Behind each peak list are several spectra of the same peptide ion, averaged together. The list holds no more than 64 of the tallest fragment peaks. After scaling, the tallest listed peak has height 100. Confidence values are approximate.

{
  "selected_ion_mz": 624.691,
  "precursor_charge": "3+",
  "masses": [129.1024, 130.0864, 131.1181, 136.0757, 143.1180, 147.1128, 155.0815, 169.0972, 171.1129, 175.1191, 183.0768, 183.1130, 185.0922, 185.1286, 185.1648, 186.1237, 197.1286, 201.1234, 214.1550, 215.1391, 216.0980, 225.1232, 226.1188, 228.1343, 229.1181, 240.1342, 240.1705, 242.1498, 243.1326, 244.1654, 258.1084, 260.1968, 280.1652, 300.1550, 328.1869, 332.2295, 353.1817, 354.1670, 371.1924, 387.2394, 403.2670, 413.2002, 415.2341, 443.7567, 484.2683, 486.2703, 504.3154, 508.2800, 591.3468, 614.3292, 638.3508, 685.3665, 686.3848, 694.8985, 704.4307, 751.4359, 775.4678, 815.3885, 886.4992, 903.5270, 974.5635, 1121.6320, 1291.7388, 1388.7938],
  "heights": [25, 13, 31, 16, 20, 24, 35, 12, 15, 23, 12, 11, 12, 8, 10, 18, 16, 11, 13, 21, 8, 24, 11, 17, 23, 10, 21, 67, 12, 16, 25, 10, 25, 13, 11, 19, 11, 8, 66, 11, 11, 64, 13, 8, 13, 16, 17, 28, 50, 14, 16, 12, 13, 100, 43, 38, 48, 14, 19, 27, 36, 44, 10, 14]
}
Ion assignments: 332.2295 y3 | 403.2670 y4 | 504.3154 y5 | 591.3468 y6 | 704.4307 y7 | 775.4678 y8 | 903.5270 y9 | 974.5635 y10 | 1121.6320 y11 | 1291.7388 y13 | 1388.7938 y14 | 694.8985 y14(2+) | 242.1498 b2 | 371.1924 b3 | 638.3508 b6 | 751.4359 b7 | 186.1237 y2-H2O | 886.4992 y9-NH3 | 443.7567 y9-NH3(2+) | 686.3848 y14-NH3(2+) | 225.1232 b2-NH3 | 353.1817 b3-H2O | 354.1670 b3-NH3 | 214.1550 a2 | 143.1180 internal GI-CO | 155.0815 internal PG | 171.1129 internal GI | 183.1130 internal LS-H2O | 185.1286 internal AL | 201.1234 internal LS | 215.1391 internal EL-CO | 243.1326 internal EL | 258.1084 internal QE | 415.2341 internal PGIF | 486.2703 internal PGIFA | 614.3292 internal PGIFAQ
Top hit: IQELPGIFAQALSTAKKG
Assignment confidence: 99%
Competing matches: none
Theoretical neutral mass: 1871.0516 Da; Share of listed intensity explained: 65%; Protein match: Chaperone SurA (surA, P0ABZ6); Position in protein: 236-253; Protein's organism: Escherichia coli

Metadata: Sample species: Escherichia coli. For these spectra the fragmentation method was HCD.